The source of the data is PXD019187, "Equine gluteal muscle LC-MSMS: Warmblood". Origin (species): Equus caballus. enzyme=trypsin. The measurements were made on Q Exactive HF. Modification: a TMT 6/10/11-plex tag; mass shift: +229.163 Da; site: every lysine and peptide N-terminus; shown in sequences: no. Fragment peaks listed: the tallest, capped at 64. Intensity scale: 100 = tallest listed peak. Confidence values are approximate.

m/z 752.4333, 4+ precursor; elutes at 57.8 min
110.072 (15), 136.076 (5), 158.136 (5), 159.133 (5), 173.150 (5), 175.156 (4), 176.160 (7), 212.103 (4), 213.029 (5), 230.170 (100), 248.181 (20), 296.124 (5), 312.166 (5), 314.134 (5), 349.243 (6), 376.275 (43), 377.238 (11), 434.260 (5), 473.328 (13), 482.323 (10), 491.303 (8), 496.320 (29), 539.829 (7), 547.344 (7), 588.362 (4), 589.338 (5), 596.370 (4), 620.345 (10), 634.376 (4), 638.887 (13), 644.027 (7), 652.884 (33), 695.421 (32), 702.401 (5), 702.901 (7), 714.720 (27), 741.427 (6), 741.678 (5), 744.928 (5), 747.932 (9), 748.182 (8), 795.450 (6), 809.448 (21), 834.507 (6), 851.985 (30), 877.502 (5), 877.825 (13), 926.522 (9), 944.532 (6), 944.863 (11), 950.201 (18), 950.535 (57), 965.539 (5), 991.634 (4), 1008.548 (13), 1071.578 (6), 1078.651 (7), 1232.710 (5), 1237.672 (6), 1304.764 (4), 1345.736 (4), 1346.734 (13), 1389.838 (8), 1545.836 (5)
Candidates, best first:
  FGLSKPSEPSEPTITKEDK (prob. 0.99)
PTMs: only the fixed ones
Calculated mass: 3005.7096 Da
Mass error: -1.8 ppm
Explained intensity: 57%
Protein: Titin (TTN, A0A5F5PKC5)
Position in protein: 32090-32108
Taxon: Equus caballus
Residues the ladder does not order: P6-S7, P9-S10, P12-T13, T15-K16
Ions assigned: {"y1": 376.28, "y2": 491.30, "y3": 620.35, "y5": 1078.65, "y5 2+": 539.83, "y6 2+": 596.37, "y8": 1389.84, "y8 2+": 695.42, "y11 2+": 851.99, "y14 2+": 1008.55, "y18 3+": 877.50, "b1": 377.24, "b2": 434.26, "b3": 547.34, "b4": 634.38, "b5": 991.63, "b5 2+": 496.32, "b7 2+": 588.36, "b8": 1304.76, "b8 2+": 652.88, "b10 2+": 744.93, "b11 2+": 809.45, "b18 3+": 877.83, "a1": 349.24, "precursor-H2O 4+": 747.93, "precursor-NH3 4+": 748.18, "int(PSE-H2O)": 296.12, "int(PSE)": 314.13, "intact tag": 230.17}